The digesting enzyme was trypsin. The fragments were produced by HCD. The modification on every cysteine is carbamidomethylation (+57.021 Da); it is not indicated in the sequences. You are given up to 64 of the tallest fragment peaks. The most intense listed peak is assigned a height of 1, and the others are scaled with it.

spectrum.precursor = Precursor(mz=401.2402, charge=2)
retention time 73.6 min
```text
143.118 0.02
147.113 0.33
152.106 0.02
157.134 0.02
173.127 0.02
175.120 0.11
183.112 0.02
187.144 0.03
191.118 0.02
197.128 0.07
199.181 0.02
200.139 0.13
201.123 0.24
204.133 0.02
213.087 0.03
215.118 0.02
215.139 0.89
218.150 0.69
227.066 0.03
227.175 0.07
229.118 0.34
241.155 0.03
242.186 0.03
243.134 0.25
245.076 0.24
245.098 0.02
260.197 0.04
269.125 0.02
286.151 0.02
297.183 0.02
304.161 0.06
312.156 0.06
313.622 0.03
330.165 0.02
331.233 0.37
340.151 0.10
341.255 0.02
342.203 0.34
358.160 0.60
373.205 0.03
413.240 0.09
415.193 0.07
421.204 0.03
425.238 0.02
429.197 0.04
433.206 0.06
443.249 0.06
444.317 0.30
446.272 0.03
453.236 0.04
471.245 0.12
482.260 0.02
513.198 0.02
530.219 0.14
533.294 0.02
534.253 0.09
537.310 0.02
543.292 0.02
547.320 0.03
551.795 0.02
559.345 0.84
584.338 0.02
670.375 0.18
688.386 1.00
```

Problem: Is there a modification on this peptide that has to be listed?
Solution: Modifications to report: none.

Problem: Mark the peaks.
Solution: y1+ = 147.11, y2+ = 218.15, y3+ = 331.23, y4+ = 444.32, y5+ = 559.35, y6+ = 688.39, b2+ = 243.13, b3+ = 358.16, b4+ = 471.25, y2-H2O+ = 200.14, y2-NH3+ = 201.12, y6-H2O+ = 670.38, b3-H2O+ = 340.15, b4-H2O+ = 453.24, a2+ = 215.14, a3+ = 330.17, a4+ = 443.25, internal LL-CO = 199.18, internal ED-H2O = 227.07, internal LL = 227.18, internal DL = 229.12, internal ED = 245.08, internal DLL = 342.20, internal DLLA = 413.24

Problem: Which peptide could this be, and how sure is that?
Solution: LEDLLAK
Confidence: 0.99